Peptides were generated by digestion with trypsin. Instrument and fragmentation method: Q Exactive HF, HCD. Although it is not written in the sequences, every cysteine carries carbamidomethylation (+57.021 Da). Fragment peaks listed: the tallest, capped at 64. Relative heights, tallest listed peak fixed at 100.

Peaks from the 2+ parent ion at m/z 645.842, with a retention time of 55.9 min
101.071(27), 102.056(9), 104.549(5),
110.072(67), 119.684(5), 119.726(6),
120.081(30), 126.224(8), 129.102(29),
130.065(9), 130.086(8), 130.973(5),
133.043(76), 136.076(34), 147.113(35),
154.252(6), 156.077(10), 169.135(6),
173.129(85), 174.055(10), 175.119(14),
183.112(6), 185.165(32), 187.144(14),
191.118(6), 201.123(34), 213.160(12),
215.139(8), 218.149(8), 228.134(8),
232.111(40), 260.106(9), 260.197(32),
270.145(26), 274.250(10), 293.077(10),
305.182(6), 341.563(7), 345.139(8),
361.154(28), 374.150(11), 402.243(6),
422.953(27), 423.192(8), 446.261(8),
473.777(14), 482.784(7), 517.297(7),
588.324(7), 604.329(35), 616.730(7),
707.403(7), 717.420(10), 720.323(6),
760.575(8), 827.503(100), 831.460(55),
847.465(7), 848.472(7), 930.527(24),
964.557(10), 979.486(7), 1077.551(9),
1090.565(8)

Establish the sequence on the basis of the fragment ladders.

The precursor has m/z 645.842 and charge 2+, which gives a neutral mass of 1289.669 Da.

y-ion series, C-terminus onward, starting at 19.018 (water plus a proton):
y1 147.113: +128.095 = K
y2 260.197: +113.084 = L/I
y? 446.261: +186.064 = a gap consistent with W, or A + D, or E + G
y? 517.297: +71.036 = A
y? 604.329: +87.032 = S
y? 717.420: +113.091 = L/I
y? 831.460: +114.040 = N
y? 930.527: +99.067 = V
y? 1090.565: +160.038 = C(+57.02)
MH+ exceeds the last y ion by 200.11, corresponding to a gap consistent with L/I + S, or T + V

b series, N-terminal end first, starting from the mass of a proton (1.007):
b2 201.123: +200.116 = a gap consistent with L/I + S, or T + V
b3 361.154: +160.031 = C(+57.02)

That gives <200.116>CVNLSA<186.064>LK; these steps do not settle the rest. I and L are not distinguished.

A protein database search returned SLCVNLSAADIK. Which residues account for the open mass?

SL accounts for the 200.116 gap (calc. 200.116).
AD accounts for the 186.064 gap (calc. 186.064).
Whole peptide: calculated 1289.665 Da, measured 1289.669.

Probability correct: 99%
Ions assigned: 129.102 y1-18, 130.086 y1-17, 133.043 Imm-C(cam), 147.113 y1, 173.129 a2, 183.112 b2-18, 201.123 b2, 260.197 y2, 345.139 internal SAAD, 361.154 b3, 374.150 internal CVN, 446.261 y4, 517.297 y5, 604.329 y6, 717.420 y7, 831.460 y8, 930.527 y9, 1090.565 y10